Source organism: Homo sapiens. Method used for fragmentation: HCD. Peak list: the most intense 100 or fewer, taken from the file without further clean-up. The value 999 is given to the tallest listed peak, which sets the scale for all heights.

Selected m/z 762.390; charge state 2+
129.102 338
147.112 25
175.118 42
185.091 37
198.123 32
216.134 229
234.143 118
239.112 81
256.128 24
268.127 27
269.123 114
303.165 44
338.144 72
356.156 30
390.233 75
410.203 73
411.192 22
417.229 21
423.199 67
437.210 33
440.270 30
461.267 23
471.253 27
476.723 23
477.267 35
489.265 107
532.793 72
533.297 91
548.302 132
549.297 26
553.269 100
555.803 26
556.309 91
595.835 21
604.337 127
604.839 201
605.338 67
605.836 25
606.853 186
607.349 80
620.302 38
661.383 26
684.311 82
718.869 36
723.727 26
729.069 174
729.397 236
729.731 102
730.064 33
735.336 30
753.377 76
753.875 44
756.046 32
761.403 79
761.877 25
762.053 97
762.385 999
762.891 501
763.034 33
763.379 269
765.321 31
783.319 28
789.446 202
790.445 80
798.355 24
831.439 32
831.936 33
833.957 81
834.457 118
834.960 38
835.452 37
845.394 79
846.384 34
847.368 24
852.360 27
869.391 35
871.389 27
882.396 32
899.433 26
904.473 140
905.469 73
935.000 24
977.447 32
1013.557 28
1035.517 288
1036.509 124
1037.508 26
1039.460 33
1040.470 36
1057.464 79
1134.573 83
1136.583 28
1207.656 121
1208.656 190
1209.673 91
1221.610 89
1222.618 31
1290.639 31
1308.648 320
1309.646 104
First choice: SKSSVMDGAIASGVSK
Probability correct: 0.99
Chemical formula: C62H110N18O24S | Calculated monoisotopic mass: 1522.7661 Da | Protein: WD repeat-containing protein 20 (WDR20, Q8TBZ3) | Residues: 445-460 | Neutral mass: 1522.765 Da | Order taken from the database: G8-A9, G13-V14
Labelled peaks: 147.112 y1 | 234.143 y2 | 390.233 y4 | 477.267 y5 | 548.302 y6 | 661.383 y7 | 789.446 y9 | 904.473 y10 | 1035.517 y11 | 1134.573 y12 | 1221.610 y13 | 1308.648 y14 | 718.869 y15²⁺ | 216.134 b2 | 303.165 b3 | 489.265 b5 | 620.302 b6 | 735.336 b7 | 1290.639 b14 | 129.102 y1-H2O | 198.123 b2-H2O | 471.253 b5-H2O | 845.394 b9-H2O | 423.199 b9-H2O²⁺ | 461.267 a5 | 753.377 parent-H2O²⁺ | 762.385 parent²⁺ | 753.875 parent-H2O²⁺+i | 762.891 parent²⁺+i | 790.445 y9+i | 905.469 y10+i | 1222.618 y13+i | 1309.646 y14+i